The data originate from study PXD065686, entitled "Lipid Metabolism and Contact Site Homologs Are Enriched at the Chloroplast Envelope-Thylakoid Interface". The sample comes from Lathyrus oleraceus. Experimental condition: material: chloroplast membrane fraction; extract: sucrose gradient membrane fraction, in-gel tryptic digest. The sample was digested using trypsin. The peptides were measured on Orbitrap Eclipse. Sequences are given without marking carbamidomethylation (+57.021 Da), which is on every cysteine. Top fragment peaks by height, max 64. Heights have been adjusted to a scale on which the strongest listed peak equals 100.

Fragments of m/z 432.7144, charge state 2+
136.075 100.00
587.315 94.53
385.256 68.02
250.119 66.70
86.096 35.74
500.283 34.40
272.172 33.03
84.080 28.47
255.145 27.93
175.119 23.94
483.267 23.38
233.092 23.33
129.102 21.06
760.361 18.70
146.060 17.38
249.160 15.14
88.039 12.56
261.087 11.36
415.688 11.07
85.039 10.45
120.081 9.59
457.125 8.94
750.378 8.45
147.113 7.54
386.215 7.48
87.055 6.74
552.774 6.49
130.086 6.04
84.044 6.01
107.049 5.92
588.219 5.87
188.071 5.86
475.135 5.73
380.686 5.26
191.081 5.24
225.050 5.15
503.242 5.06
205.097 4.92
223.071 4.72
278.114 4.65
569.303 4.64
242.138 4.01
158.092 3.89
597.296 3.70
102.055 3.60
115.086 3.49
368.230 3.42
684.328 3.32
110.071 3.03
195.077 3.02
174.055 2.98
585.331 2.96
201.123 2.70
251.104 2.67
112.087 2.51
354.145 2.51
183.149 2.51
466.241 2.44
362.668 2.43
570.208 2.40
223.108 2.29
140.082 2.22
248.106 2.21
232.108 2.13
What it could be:
1. NYSDLPR: very strong, 99%
Formula: C37H57N11O13
Monoisotopic mass: 863.4137 Da
Precursor error: +0.6 ppm
Share of listed intensity explained: 65%
Cleavages seen: 6 of 6
Peak labels: 175.119 (y1) | 272.172 (y2) | 385.256 (y3) | 500.283 (y4) | 587.315 (y5) | 750.378 (y6) | 278.114 (b2) | 158.092 (y1-NH3) | 255.145 (y2-NH3) | 368.230 (y3-NH3) | 569.303 (y5-H2O) | 261.087 (b2-NH3) | 87.055 (a1) | 250.119 (a2) | 223.108 (YS-CO internal) | 233.092 (YS-H2O internal) | 251.104 (YS internal) | 86.096 (imm L/I) | 88.039 (imm D) | 112.087 (imm R-NH3) | 136.075 (imm Y)